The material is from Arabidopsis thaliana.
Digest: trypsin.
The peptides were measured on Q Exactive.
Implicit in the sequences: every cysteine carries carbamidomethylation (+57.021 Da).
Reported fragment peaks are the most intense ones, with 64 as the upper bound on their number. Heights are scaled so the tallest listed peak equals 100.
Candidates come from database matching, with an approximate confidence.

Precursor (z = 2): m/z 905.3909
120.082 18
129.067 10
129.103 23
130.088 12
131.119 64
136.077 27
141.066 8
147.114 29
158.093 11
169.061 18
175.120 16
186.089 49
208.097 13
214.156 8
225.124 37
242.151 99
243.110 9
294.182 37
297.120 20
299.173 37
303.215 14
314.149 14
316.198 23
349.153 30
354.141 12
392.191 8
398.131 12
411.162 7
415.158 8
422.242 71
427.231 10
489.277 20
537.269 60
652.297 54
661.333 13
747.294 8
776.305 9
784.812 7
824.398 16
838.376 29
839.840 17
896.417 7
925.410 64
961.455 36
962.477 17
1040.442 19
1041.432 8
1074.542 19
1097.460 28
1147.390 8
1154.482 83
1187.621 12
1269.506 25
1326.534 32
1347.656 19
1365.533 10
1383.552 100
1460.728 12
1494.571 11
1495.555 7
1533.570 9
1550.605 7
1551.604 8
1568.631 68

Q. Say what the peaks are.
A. 120.082 is Imm-F; 129.067 is GA internal; 129.103 is y1-18; 130.088 is y1-17; 147.114 is y1; 158.093 is QG-28 internal; 186.089 is QG internal; 214.156 is a2; 225.124 is b2-17; 242.151 is b2; 243.110 is GQG internal; 294.182 is y2; 299.173 is b3; 314.149 is QGQ internal; 422.242 is y4; 427.231 is b4; 537.269 is y5; 652.297 is y6; 776.305 is y16-17(2+); 838.376 is y7; 839.840 is y17-18(2+); 925.410 is y8; 1040.442 is y9; 1097.460 is y10; 1154.482 is y11; 1269.506 is y12; 1326.534 is y13; 1365.533 is y14-18; 1383.552 is y14; 1494.571 is y15-17; 1551.604 is y16-17; 1568.631 is y16

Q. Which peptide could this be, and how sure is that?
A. LQGQGGDGGDSWDDGAFK 0.99

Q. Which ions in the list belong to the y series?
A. y1, y2, y4, y5, y6, y7, y8, y9, y10, y11, y12, y13, y14 and y16.

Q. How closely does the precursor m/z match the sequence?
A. m/z (calc) = 905.3874; error = +3.9 ppm.

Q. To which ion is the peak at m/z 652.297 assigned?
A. The m/z 652.297 peak is y6, meaning the last 6 residues (DDGAFK), charge 1+.

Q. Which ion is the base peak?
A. The peak at m/z 1383.552 belongs to y14, i.e. the last 14 residues (GGDGGDSWDDGAFK), charge 1+.